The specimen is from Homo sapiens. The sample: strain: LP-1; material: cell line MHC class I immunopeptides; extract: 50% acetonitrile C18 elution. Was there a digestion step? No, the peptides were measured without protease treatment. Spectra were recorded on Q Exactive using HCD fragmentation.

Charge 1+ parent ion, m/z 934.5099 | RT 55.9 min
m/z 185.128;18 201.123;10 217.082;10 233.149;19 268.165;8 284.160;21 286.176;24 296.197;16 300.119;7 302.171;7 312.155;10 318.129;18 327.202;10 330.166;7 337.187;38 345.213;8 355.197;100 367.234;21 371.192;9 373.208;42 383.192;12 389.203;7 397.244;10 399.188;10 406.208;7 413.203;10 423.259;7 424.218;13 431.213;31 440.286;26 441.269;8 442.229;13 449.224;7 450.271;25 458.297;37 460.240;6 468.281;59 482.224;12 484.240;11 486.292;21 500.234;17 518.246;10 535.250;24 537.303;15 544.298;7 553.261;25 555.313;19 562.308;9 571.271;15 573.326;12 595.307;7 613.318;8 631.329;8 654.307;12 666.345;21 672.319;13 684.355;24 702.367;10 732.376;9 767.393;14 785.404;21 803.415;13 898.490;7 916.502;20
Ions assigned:
233.15 → y2
449.22 → y4
562.31 → y5
185.13 → b2
286.18 → b3
373.21 → b4
486.29 → b5
573.33 → b6
702.37 → b7
803.42 → b8
431.21 → y4-H2O
544.30 → y5-H2O
631.33 → y6-H2O
732.38 → y7-H2O
355.20 → b4-H2O
468.28 → b5-H2O
555.31 → b6-H2O
684.36 → b7-H2O
785.40 → b8-H2O
345.21 → a4
458.30 → a5
916.50 → precursor-H2O
201.12 → internal SI
217.08 → internal SE
284.16 → internal TSI-H2O
300.12 → internal SET-H2O
302.17 → internal TSI
312.16 → internal ISE-H2O
318.13 → internal SET
330.17 → internal ISE
389.20 → internal TSIS
Likeliest peptide: LATSISETL
Confidence: 99%
Backbone bonds with an ion: 7 of 8
From protein: Ubiquitin-like modifier-activating enzyme 6 (UBA6, A0AVT1)
Species: Homo sapiens
Order taken from the database: L1-A2